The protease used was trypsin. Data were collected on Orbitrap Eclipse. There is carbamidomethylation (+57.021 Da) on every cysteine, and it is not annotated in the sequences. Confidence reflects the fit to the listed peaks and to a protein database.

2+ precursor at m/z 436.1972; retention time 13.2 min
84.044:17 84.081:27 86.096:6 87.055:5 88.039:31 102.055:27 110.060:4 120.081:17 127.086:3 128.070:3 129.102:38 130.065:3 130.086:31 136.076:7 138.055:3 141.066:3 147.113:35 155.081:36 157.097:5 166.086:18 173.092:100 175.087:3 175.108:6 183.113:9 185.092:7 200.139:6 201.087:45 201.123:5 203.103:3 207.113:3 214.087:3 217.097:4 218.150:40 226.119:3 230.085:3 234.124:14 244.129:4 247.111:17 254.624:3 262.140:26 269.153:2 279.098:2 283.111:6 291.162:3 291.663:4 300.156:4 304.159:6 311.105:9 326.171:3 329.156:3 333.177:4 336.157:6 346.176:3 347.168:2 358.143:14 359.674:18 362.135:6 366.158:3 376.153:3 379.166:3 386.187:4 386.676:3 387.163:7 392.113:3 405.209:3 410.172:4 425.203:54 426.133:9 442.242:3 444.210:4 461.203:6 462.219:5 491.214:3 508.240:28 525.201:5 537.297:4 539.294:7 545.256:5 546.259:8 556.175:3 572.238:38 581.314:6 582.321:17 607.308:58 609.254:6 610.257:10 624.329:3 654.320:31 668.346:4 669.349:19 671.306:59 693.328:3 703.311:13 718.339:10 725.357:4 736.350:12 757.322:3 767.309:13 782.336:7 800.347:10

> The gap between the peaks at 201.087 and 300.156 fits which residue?
A gap of 99.069 fits valine (V), residue mass 99.068.

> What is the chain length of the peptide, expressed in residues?
7 residues in total.

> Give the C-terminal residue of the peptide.
That is lysine (K).

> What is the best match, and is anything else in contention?
AEVM[+15.9949]YDK
How sure: very high
Other possibilities: -

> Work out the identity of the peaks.
84.04 = Imm-E-H2O, 84.08 = Imm-K-NH3, 88.04 = Imm-D, 102.06 = Imm-E, 129.10 = y1-H2O, 130.09 = y1-NH3, 136.08 = Imm-Y, 147.11 = y1, 173.09 = a2, 201.09 = b2, 244.13 = y2-H2O, 262.14 = y2, 300.16 = b3, 304.16 = y5-CH4SO++, 336.16 = y5++, 358.14 = EVM[+15.9949]-H2O internal, 376.15 = EVM[+15.9949] internal, 410.17 = VM[+15.9949]Y internal, 425.20 = y3, 426.13 = M[+15.9949]YD internal, 508.24 = y4-CH4SO, 525.20 = VM[+15.9949]YD internal, 546.26 = b5-CH4SO, 572.24 = y4, 607.31 = y5-CH4SO, 610.26 = b5, 671.31 = y5, 736.35 = y6-CH4SO, 782.34 = y6-H2O, 800.35 = y6
Probably mixed in: DGRLPDAK, charge 2, m/z 436.24; its peaks: 218.15 = y2, 329.16 = b3, 333.18 = y3, 442.24 = b4, 539.29 = b5, 654.32 = b6, 725.36 = b7